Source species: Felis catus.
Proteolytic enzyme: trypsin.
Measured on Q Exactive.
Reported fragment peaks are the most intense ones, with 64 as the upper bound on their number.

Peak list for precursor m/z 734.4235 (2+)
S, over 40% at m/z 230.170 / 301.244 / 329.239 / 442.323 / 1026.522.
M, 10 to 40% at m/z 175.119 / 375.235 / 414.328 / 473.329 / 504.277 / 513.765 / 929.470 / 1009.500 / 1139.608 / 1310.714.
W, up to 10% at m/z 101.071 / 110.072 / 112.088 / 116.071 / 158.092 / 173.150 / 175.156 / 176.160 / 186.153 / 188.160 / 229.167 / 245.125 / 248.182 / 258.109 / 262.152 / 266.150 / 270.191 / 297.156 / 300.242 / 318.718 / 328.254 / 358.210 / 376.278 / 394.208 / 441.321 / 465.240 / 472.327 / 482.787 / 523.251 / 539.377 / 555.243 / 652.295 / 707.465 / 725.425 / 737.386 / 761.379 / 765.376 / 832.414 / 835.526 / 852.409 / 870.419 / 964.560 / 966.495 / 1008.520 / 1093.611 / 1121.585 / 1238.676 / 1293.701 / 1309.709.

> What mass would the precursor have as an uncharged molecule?
1466.832 Da, the result of (m/z minus 1.00728) times 2.

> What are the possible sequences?
[+229.1629]-VLPPAQEELSR, 99%

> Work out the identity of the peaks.
101.071 (Q immonium); 112.088 (R-NH3 immonium); 158.092 (y1-NH3); 175.119 (y1); 230.170 (tag ion); 245.125 (y2-NH3); 258.109 (int. QE); 262.152 (y2); 266.150 (int. PPA); 297.156 (int. PAQ); 301.244 (a1); 329.239 (b1); 358.210 (y3-NH3); 375.235 (y3); 394.208 (int. PPAQ); 414.328 (a2); 442.323 (b2); 465.240 (y8²⁺); 504.277 (y4); 513.765 (y9²⁺); 523.251 (int. PPAQE); 539.377 (b3); 555.243 (int. PAQEE); 652.295 (int. PPAQEE); 707.465 (b5); 761.379 (y6); 832.414 (y7); 835.526 (b6); 929.470 (y8); 964.560 (b7); 1008.520 (y9-H2O); 1009.500 (y9-NH3); 1026.522 (y9); 1093.611 (b8); 1139.608 (y10)

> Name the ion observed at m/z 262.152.
At m/z 262.152: y2, corresponding to the last 2 residues (SR), charge 1+.

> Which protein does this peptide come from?
IgG constant region (A0A291NHF4), residues 266 to 276; the same sequence is also encoded elsewhere (other genes: 12).

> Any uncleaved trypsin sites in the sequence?
No missed sites.

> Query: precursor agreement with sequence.
By calculation the m/z is 734.4221, which means an error of +1.9 ppm.